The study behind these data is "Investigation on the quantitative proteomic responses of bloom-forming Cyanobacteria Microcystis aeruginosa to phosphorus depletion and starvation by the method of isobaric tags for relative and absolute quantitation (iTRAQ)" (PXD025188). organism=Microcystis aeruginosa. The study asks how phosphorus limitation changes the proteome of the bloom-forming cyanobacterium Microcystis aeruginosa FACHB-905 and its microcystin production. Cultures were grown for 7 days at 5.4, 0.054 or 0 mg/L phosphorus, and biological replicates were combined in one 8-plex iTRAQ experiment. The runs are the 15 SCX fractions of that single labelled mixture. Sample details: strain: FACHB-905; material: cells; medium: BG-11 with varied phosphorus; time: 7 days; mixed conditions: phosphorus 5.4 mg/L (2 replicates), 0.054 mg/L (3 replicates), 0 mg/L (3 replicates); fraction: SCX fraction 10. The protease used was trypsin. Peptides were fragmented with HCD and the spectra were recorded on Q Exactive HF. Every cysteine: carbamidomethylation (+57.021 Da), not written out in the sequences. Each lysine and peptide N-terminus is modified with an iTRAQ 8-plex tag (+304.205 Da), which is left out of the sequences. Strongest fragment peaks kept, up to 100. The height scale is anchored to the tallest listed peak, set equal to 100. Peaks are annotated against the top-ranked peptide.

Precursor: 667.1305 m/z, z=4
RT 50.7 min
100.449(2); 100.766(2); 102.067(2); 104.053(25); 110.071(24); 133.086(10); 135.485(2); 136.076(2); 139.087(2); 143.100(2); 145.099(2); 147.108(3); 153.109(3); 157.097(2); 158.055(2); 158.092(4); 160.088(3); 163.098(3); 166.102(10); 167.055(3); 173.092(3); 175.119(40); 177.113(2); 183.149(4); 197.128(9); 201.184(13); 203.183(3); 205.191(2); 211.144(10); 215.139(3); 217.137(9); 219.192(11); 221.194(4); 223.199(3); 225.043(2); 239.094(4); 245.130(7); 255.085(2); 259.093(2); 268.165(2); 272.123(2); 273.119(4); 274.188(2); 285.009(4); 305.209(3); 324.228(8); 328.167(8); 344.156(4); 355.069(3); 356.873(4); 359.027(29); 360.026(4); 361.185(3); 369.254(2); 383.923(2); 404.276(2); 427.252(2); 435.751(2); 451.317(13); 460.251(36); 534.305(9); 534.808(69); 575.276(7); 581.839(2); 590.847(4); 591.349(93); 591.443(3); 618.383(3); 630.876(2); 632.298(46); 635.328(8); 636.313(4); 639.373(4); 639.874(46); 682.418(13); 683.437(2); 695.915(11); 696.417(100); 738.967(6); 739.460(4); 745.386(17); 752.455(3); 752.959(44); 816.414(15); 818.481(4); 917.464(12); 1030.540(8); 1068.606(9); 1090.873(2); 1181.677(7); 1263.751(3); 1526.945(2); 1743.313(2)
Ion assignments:
175.119 → y(1) +R
361.185 → y(3) +AD
460.251 → y(4) +V
575.276 → y(5) +D
632.298 → y(6) +G
745.386 → y(7) +L
816.414 → y(8) +A
917.464 → y(9) +T
1030.540 → y(10) +L
369.254 → b(1)++ +K
1068.606 → b(4) +ESD
534.808 → b(4)++
1181.677 → b(5) +I
591.349 → b(5)++
639.874 → b(6)++ +P
696.417 → b(7)++ +I
752.959 → b(8)++ +I
818.481 → b(9)++ +M
158.092 → y(1)-NH3
273.119 → y(2)-NH3
344.156 → y(3)-NH3
630.876 → b(6)-H2O++
173.092 → int(TA)
183.149 → int(IP-CO)
197.128 → int(LT-H2O)
211.144 → int(IP)
215.139 → int(LT)
217.137 → int(IM-CO)
245.130 → int(IM)
272.123 → int(GDV)
324.228 → int(IPI)
104.053 → Imm-M
305.209 → whole tag
Candidate peptides:
* KESDIPIIMLTALGDVADR, 99%
Modified residues: only the fixed ones; Molecular formula: C103[13C]14H201N29[15N]2O36S; Calculated mass: 2664.4982 Da; Precursor error: -2.0 ppm; Matched intensity: 69%; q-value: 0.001; Protein match: Probable transcriptional regulator ycf27 (MAE_22160, B0JG33); Residues: 77-95; Protein's organism: Microcystis aeruginosa; Precursor neutral mass: 2664.493 Da; Residues whose order the peaks leave open: E2-D4, A17-D18